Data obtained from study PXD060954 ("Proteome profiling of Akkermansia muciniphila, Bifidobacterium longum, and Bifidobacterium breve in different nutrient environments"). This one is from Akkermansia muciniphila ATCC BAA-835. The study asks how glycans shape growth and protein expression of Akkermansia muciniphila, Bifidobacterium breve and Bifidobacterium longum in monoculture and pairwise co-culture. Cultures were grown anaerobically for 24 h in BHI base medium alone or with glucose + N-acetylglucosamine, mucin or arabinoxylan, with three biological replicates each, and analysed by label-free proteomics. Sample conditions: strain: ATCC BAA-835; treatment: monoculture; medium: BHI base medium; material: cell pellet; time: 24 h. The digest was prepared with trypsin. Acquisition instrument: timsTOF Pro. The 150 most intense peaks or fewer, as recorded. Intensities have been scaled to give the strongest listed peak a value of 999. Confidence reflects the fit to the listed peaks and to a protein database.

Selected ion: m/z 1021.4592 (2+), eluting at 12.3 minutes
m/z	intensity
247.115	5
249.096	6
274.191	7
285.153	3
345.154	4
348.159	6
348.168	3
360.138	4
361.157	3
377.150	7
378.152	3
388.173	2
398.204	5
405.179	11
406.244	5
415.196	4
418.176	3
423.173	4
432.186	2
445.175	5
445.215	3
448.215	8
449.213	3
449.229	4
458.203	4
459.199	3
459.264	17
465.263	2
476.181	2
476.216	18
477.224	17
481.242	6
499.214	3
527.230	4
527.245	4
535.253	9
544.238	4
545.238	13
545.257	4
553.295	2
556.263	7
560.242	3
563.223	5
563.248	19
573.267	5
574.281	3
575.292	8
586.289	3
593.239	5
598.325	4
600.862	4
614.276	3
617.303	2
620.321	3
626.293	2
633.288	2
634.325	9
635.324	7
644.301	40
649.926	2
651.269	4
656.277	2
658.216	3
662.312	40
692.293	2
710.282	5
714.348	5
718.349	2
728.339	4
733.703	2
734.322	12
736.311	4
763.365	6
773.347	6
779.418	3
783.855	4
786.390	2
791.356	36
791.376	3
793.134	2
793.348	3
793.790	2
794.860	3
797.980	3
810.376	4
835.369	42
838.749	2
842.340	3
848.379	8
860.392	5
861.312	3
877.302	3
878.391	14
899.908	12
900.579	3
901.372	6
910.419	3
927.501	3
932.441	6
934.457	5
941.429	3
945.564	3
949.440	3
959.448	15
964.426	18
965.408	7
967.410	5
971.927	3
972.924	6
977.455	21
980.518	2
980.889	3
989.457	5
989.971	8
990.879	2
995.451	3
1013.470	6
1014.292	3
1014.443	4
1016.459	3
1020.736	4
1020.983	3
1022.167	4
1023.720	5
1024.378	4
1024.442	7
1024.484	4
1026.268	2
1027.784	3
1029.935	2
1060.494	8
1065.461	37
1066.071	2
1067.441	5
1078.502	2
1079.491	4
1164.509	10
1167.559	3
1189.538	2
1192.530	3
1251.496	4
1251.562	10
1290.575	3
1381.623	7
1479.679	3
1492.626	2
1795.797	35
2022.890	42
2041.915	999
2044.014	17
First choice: VM[Oxidation]TGASVESVTETC[Carbamidomethyl]DGQVR (confident)
Modified residues: oxidation on M2 and carbamidomethylation on C14
Monoisotopic mass: 2040.9092 Da
Share of listed intensity explained: 76%
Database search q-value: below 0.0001
Source protein: Dihydrolipoyl dehydrogenase (Amuc_1689, B2UM63)
Species: Akkermansia muciniphila
Observed mass: 2040.904 Da
Ion assignments: y2 (274.191); internal GQV (285.153); b3 (348.159); internal M[Oxidation]TGA (377.150); internal M[Oxidation]TGA+i (378.152); b4 (405.179); b5-H2O (458.203); y4 (459.264); b5 (476.216); a6 (535.253); b6-H2O (545.238); b6 (563.248); a7 (634.325); a7+i (635.324); b7-H2O (644.301); b7 (662.312); y6 (734.322); a8 (763.365); b8-H2O (773.347); y14^2 (783.855); b8 (791.356); y15-H2O^2 (810.376); y7 (835.369); b9 (878.391); b10-H2O (959.448); y8 (964.426); y18^2 (971.927); b10 (977.455); parent-CH4SO^2 (989.457); b11-H2O (1060.494); y9 (1065.461); b11 (1078.502); y10 (1164.509); b12-H2O (1189.538); y11 (1251.562); b13-H2O (1290.575); y13 (1479.679); y17 (1795.797); parent (2041.915)